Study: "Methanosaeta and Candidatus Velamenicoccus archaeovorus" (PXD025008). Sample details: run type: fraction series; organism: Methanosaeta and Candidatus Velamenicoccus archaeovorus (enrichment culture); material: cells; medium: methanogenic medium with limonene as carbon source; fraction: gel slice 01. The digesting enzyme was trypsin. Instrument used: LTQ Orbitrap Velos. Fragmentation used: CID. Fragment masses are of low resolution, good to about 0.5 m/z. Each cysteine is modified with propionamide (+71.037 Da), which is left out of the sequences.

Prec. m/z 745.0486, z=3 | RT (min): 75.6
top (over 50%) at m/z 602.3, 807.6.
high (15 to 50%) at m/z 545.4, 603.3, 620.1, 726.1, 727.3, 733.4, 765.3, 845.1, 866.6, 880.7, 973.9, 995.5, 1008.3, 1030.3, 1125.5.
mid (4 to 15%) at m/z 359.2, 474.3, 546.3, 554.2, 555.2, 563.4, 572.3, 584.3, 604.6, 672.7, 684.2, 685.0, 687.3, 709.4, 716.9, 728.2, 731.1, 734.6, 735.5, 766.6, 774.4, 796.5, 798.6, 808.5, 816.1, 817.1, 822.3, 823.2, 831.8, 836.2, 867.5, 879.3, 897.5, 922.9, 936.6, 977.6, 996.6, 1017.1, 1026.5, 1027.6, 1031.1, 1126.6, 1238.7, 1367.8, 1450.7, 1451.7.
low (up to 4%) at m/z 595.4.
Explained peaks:
y(3) 359.2
y(4) 474.3
y(5) 545.4
y(6) 602.3
y(7) 765.3
y(8) 866.6
y(9) 995.5
y(14)²⁺ 774.4
y(15)²⁺ 831.8
y(19)²⁺ 1017.1
b(6) 572.3
b(7) 687.3
b(9) 897.5
b(10) 1026.5
b(11) 1125.5
b(11)²⁺ 563.4
b(12) 1238.7
b(12)²⁺ 620.1
b(13) 1367.8
b(13)²⁺ 684.2
b(16)²⁺ 845.1
b(17)²⁺ 880.7
b(19)²⁺ 973.9
b(20)²⁺ 1030.3
y(6)-H2O 584.3
y(9)-H2O 977.6
y(11)-H2O²⁺ 595.4
b(14)-H2O 1450.7
b(15)-H2O²⁺ 807.6
y(10)²⁺ or b(6)-NH3 555.2
y(5) iso1 546.3
y(6) iso1 603.3
y(8) iso1 867.5
y(9) iso1 996.6
b(10) iso1 1027.6
b(11) iso1 1126.6
Sequence: SLGNSIDPLEVIETYGADALR, 99%
Calculated monoisotopic mass: 2232.1274 Da
Backbone bonds with an ion: 15 of 20
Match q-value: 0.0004
Measured neutral mass: 2232.124 Da
Order not fixed by the main ion series: S1-L2, G3-I6, P8-L9